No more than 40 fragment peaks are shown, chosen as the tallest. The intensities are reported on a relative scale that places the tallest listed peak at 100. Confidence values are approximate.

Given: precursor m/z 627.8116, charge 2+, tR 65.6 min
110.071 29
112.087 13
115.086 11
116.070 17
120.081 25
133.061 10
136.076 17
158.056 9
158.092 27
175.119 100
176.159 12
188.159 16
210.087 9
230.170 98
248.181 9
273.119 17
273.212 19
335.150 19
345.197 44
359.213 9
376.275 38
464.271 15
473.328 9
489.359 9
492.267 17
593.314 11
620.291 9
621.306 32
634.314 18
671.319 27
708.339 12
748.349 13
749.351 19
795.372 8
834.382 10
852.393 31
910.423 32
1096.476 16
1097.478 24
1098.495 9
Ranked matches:
* [TMT6plex]-DFESSGLDR (99%)
Modifications: a TMT 6/10/11-plex tag on the N-terminus
Elemental formula: C50[13C]4H84N13[15N]O20
Error: -0.3 ppm
Explained intensity: 59%
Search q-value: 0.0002
From protein: Tubulin-specific chaperone C (TBCC, Q15814)
Location: 302-310
Organism: Homo sapiens
Neutral mass: 1253.609 Da
Stretches of unproven order: L7-D8
Marked peaks: 112.087 is imm(R-17), 120.081 is imm(F), 158.092 is y1-17, 175.119 is y1, 230.170 is intact tag, 273.119 is y2-17, 345.197 is b1, 464.271 is a2, 492.267 is b2, 593.314 is a3, 621.306 is b3, 634.314 is y6, 708.339 is b4, 795.372 is b5, 834.382 is b6-18, 852.393 is b6, 910.423 is y8

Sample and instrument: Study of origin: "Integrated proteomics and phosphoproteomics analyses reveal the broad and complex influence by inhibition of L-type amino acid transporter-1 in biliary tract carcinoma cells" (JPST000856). Sample from Homo sapiens. The sample: strain: KKU-213; material: biliary tract cancer cells; extract: whole proteome. Proteolysis: trypsin. These spectra were measured on Q Exactive.